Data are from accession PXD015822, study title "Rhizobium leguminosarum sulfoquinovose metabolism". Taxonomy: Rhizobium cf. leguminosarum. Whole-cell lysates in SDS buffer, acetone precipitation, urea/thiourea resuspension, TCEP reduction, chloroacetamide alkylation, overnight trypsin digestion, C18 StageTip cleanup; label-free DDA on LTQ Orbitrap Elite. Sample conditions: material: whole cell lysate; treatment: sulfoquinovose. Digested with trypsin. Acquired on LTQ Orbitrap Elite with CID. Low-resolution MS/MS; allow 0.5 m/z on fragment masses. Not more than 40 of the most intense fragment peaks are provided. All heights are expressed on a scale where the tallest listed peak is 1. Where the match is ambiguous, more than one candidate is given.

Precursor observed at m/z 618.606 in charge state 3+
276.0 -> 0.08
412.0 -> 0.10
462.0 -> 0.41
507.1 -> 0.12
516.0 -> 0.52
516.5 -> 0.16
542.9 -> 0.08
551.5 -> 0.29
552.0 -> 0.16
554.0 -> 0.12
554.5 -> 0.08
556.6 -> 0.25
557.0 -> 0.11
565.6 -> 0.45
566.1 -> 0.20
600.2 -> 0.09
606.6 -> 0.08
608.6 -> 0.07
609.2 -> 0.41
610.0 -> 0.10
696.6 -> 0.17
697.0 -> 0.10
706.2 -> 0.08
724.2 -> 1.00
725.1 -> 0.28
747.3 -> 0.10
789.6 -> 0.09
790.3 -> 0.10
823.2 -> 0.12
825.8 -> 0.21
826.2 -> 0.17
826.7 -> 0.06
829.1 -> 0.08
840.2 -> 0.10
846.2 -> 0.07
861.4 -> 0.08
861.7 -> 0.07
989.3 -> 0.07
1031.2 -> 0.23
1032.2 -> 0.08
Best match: FGDHISGDSDVDFWTR
Confidence: 99%
Mods: none
Formula: C82H112N22O28
Calculated monoisotopic mass: 1852.8016 Da
Explained intensity: 68%
Backbone bonds with an ion: 7 of 15
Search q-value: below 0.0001
Annotated peaks: y(2)+ at 276.0; y(6)++ at 412.0; y(3)+ at 462.0; b(10)-H2O++ at 507.1; b(10)++ at 516.0; b(5)-H2O+ at 552.0; b(11)-H2O++ at 556.6; b(11)++ at 565.6; y(4)+ at 609.2; y(4)+ iso1 at 610.0; b(13)++ at 696.6; y(5)-H2O+ at 706.2; y(5)+ at 724.2; y(5)+ iso1 at 725.1; b(14)++ at 790.3; y(6)+ at 823.2; b(8)+ at 829.1; b(15)++ at 840.2; b(10)+ at 1031.2; b(10)+ iso1 at 1032.2